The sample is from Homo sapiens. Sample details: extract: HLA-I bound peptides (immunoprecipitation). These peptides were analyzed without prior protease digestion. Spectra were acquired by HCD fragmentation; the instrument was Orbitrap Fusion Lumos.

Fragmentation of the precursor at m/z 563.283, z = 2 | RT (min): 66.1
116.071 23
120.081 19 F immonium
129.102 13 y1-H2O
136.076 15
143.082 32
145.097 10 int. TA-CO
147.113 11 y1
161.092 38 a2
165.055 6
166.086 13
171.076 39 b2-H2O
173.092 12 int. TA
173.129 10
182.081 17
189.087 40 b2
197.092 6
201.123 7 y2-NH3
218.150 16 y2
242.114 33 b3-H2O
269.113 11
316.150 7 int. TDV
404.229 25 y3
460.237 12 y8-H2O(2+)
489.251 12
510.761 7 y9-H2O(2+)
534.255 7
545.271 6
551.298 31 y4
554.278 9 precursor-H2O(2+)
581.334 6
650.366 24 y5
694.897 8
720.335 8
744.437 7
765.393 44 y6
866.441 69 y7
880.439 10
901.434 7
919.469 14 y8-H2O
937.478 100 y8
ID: STATDVFWAK
Match probability: 99%
Other possibilities: none close
PTMs: none | Elemental formula: C52H76N12O16 | Share of listed intensity explained: 74% | Species: Homo sapiens | Order not fixed by the main ion series: S1-T2